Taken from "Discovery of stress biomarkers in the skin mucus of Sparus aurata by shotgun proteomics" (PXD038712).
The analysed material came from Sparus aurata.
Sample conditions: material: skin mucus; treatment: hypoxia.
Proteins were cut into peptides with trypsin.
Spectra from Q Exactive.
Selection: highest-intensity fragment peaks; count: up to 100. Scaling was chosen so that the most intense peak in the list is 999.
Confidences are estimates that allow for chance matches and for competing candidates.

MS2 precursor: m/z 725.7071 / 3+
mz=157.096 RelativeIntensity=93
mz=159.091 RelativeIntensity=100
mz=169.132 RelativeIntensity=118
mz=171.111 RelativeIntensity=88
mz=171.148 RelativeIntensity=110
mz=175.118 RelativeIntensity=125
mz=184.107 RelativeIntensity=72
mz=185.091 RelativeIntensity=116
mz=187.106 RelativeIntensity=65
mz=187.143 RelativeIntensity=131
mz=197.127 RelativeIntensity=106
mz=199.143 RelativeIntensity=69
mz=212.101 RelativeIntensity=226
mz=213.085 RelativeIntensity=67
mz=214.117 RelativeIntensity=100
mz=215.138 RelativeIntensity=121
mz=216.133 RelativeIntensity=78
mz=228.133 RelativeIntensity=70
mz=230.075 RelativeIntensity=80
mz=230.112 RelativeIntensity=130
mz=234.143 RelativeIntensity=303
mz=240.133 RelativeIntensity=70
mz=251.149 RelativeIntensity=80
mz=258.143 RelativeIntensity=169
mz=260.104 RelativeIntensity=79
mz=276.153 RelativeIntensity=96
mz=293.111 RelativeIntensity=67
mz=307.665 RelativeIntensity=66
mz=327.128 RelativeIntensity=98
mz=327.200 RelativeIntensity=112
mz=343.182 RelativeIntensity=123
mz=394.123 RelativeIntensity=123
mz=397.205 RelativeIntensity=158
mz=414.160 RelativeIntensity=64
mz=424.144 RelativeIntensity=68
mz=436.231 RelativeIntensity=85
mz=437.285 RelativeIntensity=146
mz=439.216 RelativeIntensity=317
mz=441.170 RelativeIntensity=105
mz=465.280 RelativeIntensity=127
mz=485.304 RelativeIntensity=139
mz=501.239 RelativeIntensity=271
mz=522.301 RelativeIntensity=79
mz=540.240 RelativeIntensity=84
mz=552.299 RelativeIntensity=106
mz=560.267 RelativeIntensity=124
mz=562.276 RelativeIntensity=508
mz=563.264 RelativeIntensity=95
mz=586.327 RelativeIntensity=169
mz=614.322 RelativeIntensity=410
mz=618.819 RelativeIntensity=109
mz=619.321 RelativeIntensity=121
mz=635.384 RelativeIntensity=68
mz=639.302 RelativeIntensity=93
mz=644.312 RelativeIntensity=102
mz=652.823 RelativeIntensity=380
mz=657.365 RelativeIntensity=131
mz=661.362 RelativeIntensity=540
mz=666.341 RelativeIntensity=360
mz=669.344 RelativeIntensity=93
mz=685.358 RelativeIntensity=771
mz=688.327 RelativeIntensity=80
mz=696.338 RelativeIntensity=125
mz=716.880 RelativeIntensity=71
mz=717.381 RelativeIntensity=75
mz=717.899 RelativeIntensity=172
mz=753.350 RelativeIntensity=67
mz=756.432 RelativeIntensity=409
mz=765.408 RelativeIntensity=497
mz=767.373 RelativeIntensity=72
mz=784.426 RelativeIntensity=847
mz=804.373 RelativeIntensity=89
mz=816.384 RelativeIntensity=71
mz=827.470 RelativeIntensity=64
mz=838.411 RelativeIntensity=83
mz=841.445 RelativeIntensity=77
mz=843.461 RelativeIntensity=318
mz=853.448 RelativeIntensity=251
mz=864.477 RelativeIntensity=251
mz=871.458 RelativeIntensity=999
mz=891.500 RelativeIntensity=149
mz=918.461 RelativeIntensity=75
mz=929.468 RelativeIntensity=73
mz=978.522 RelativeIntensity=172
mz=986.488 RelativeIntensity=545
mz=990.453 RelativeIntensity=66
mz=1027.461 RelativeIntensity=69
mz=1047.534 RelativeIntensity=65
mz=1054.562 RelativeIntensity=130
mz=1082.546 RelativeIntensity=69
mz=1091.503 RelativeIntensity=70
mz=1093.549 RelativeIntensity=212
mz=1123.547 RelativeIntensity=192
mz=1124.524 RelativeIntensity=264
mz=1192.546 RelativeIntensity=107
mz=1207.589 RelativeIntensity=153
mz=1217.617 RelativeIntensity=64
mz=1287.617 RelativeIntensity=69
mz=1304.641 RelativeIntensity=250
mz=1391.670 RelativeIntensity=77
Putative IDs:
#1 DRTQIAVSPNN(deam)NVVNIYEK [fairly confident, 90%]
#2 DRTQIAVSPNNN(deam)VVNIYEK [doubtful, 5%]
PTMs: deamidation on N11
Theoretical neutral mass: 2174.0968 Da
Mass error: +1.2 ppm
Intensity explained: 61%
Cleavages seen: 14 of 18
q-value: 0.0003
Protein: Actin-related protein 2/3 complex subunit (zgc:86896, A0A671UDP1)
Species: Sparus aurata
Interpreted peaks, taking the likeliest candidate: b8 at 871.46, b7 at 784.43, b6 at 685.36, y6 at 765.41, b5 at 614.32, a7 at 756.43, y11 2+ at 652.82, y5 at 666.34, a8 at 843.46, y3 at 439.22, b4 at 501.24, b8-H2O at 853.45, y7 at 864.48, y11 at 1304.64, internal-PN at 212.10, y9 at 1093.55, y8 at 978.52, y2-H2O at 258.14, a5 at 586.33, y10 at 1207.59, a6 at 657.37, internal-TQ at 230.11, a10 at 1054.56, y12 2+ at 696.34, b6 2+ at 343.18, internal-SP at 185.09, internal-VNI at 327.20, internal-VV-CO at 171.15, y4 at 552.30, internal-PNN(deam)N at 441.17, y11-NH3 2+ at 644.31, internal-NV at 214.12, internal-PNN(deam) at 327.13, y2 at 276.15, internal-SP-CO at 157.10, internal-PNN(deam)NVV at 639.30, internal-AV at 171.11, b8 2+ at 436.23, internal-PNN(deam)NV at 540.24, internal-NN(deam) at 230.08, y12 at 1391.67, internal-PN-CO at 184.11, internal-NI at 228.13, b10 at 1082.55, y11-NH3 at 1287.62, internal-VV at 199.14, internal-YE at 293.11, b5 2+ at 307.67, internal-VS at 187.11, internal-SPNN(deam) at 414.16